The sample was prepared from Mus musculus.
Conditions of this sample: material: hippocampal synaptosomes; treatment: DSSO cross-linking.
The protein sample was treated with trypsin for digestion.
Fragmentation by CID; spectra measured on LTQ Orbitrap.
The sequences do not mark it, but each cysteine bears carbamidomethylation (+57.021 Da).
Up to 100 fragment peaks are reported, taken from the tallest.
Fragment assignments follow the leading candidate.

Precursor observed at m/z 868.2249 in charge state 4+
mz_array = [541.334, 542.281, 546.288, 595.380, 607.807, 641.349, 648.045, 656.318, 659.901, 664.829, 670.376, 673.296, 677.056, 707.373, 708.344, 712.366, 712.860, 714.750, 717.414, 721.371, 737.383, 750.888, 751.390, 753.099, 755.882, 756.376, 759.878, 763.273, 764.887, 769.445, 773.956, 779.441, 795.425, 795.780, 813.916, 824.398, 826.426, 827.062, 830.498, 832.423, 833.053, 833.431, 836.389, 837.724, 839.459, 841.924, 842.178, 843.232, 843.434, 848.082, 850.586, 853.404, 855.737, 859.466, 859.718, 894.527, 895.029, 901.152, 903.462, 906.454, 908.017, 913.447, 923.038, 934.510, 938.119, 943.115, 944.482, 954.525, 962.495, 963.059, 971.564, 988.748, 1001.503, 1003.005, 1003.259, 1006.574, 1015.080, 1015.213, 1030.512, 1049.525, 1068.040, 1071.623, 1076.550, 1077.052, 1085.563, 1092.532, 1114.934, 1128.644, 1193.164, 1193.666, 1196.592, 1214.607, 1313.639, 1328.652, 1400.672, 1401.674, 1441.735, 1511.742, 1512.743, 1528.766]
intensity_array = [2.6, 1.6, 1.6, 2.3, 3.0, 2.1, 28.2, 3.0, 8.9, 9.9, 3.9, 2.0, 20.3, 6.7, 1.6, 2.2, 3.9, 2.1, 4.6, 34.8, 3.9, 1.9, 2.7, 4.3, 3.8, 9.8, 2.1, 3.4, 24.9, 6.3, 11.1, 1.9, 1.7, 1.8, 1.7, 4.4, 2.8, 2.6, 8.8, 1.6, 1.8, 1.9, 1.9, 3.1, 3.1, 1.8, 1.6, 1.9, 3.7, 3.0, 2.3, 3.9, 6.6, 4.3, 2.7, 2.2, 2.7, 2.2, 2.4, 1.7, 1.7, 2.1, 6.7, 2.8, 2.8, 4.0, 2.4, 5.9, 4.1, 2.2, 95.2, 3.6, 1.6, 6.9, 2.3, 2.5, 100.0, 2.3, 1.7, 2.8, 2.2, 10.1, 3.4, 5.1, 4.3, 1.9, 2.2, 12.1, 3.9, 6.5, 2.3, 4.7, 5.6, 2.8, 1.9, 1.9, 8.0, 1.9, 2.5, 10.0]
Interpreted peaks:
ion	m/z
y10++	595.38
y11++	659.90
y12++	717.41
y13++	773.96
y14++	830.50
y15++	894.53
y16++	923.04
y17++	971.56
y17+++	648.05
y18++	1015.08
y18+++	677.06
y19++	1071.62
y19+++	714.75
y20++	1128.64
y21++	1193.16
y21+++	795.78
y22+++	839.46
y24+++	901.15
b5+	541.33
b6+	670.38
b7+	769.45
b9+	954.53
b10+	1085.56
b11+	1214.61
b11++	607.81
b12+	1328.65
b12++	664.83
b13+	1441.74
b13++	721.37
b14+	1528.77
b14++	764.89
b16++	841.92
b18++	962.50
b20++	1076.55
y17-NH3++	963.06
y18-NH3++	1006.57
b11-H2O+	1196.59
b12-NH3++	656.32
b13-H2O++	712.37
b13-NH3++	712.86
b14-NH3+	1511.74
b14-H2O++	755.88
b14-NH3++	756.38
b20-NH3++	1068.04
y15++ isotope	895.03
b20++ isotope	1077.05
y21++ isotope	1193.67
b14-NH3+ isotope	1512.74
Leading candidate: KIGELEVGQMENISPGQIIDEPIRPVNIPRK (confidence 99%)
Elemental formula: C152H257N43O47S | Monoisotopic mass: 3468.8763 Da | Share of listed intensity explained: 78% | Cleavages seen: 16 of 30 | From protein: Unconventional myosin-Va (Myo5a, Q99104) | Measured neutral mass: 3468.870 Da | Order taken from the database: K1-L5, G8-Q9, P22-K31